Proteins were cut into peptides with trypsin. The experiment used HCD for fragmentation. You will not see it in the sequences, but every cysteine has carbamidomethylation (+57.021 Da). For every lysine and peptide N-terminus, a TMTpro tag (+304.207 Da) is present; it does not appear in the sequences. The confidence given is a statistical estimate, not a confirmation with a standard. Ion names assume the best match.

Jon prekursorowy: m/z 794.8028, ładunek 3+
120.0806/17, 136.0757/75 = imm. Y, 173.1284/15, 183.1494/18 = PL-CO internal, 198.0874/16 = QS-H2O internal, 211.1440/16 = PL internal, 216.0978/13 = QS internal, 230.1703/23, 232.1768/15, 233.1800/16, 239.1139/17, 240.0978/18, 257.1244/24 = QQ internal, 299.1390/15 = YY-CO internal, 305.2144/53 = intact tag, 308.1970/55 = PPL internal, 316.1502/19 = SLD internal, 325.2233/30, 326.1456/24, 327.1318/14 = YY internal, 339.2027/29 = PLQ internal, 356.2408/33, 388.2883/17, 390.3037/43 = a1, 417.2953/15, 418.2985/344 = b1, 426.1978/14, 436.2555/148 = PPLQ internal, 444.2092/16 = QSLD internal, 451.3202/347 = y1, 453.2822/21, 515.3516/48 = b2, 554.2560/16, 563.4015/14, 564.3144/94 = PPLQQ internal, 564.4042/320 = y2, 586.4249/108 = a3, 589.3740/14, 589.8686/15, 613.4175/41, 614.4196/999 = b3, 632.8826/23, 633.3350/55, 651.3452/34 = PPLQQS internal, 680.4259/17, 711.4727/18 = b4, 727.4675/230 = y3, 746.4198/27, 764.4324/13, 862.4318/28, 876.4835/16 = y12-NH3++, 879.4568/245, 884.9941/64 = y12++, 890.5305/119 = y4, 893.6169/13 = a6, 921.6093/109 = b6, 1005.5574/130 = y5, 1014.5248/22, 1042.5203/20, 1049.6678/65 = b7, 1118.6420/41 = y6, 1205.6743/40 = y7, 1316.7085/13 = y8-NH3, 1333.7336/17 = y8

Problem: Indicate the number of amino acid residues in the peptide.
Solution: It contains 15 residues.

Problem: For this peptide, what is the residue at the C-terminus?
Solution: K, that is, lysine.

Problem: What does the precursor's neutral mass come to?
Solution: The calculation (m/z − 1.00728) × 3 returns 2381.387 Da.

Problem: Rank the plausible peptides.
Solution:
  LPVPPLQQSLDYYLK | 0.99

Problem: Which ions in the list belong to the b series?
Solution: b1, b2, b3, b4, b6 and b7.